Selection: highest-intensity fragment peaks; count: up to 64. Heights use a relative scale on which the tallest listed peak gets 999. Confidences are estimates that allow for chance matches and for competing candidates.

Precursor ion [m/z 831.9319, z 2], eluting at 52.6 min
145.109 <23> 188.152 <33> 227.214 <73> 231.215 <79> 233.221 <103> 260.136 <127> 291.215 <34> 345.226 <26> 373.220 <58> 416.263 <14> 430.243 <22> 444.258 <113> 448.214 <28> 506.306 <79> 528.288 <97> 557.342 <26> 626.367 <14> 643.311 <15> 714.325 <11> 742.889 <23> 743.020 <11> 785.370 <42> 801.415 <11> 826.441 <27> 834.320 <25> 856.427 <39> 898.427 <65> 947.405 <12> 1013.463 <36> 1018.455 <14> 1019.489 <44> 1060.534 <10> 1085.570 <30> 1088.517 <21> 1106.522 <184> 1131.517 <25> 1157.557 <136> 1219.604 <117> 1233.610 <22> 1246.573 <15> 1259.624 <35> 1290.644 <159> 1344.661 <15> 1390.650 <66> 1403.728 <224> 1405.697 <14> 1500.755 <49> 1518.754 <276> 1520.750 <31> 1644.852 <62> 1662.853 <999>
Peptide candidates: unidentified

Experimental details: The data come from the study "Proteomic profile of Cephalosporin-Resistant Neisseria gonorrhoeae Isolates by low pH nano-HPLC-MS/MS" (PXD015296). This sample is of Neisseria gonorrhoeae origin. The sample: material: cells; medium: GC agar; time: 20 h growth; extract: whole-cell lysate, tryptic peptides; itraq channels: reference strain ATCC 49226 (114) and three cephalosporin-resistant clinical isolates (115, 116, 117). Cleavage enzyme: trypsin. Mass spectrometer used: Q Exactive.